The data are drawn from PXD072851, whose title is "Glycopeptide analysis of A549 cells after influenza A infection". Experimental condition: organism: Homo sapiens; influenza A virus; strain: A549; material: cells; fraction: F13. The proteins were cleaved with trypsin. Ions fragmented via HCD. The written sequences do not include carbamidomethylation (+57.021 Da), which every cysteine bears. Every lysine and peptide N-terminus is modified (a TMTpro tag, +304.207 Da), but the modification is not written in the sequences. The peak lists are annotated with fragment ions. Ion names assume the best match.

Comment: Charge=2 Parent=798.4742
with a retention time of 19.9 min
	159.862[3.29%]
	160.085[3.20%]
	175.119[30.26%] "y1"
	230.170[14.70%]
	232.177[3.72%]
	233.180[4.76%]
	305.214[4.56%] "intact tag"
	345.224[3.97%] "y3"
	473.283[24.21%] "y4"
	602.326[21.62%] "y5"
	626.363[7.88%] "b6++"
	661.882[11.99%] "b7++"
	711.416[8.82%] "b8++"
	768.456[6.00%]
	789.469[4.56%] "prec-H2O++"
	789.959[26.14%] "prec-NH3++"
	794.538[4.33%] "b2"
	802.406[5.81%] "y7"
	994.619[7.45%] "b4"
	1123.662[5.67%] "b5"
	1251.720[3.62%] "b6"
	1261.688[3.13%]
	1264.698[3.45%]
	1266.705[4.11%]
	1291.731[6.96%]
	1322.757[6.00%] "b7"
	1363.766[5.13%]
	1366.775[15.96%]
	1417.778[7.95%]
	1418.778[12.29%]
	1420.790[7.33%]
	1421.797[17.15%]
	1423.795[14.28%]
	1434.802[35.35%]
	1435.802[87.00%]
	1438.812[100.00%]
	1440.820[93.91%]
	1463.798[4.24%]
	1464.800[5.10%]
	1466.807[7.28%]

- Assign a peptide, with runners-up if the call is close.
  GKAEEQAVR
Estimated confidence: high

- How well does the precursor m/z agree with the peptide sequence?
  Computed m/z 798.4717, giving +3.2 ppm error.

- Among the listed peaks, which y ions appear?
  y1, y3, y4, y5 and y7.